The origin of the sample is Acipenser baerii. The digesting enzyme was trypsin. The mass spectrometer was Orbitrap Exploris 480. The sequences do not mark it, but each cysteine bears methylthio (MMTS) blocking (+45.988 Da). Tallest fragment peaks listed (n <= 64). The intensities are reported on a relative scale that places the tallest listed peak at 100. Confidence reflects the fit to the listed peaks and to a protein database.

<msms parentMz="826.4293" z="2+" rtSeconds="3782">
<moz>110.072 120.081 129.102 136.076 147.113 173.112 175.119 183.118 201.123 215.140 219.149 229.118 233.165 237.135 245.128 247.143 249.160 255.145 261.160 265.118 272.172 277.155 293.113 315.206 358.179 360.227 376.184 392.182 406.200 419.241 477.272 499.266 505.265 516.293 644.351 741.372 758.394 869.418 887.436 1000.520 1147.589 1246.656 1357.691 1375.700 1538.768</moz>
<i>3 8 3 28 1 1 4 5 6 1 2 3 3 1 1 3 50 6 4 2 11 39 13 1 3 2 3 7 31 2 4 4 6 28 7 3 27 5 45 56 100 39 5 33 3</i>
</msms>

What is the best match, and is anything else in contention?
LYEVFLENQPFPR
Probability: 0.99
Runners-up: n/a

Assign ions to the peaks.
y(1) = 175.119, y(2) = 272.172, y(3) = 419.241, y(4) = 516.293, y(5) = 644.351, y(6) = 758.394, y(7) = 887.436, y(8) = 1000.520, y(9) = 1147.589, y(10) = 1246.656, y(11) = 1375.700, y(12) = 1538.768, b(2) = 277.155, b(3) = 406.200, b(4) = 505.265, y(2)-NH3 = 255.145, y(4)-NH3 = 499.266, y(6)-NH3 = 741.372, y(7)-H2O = 869.418, y(11)-H2O = 1357.691, a(2) = 249.160, a(4) = 477.272, internal-EV-CO = 201.123, internal-VF-CO = 219.149, internal-EV = 229.118, internal-FL-CO = 233.165, internal-PF = 245.128, internal-VF = 247.143, internal-FL = 261.160, internal-YE-CO = 265.118, internal-YE = 293.113, internal-VFL = 360.227, internal-EVF = 376.184, internal-YEV = 392.182, immonium F = 120.081, immonium Y = 136.076

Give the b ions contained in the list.
b2, b3 and b4.

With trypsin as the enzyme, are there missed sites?
None.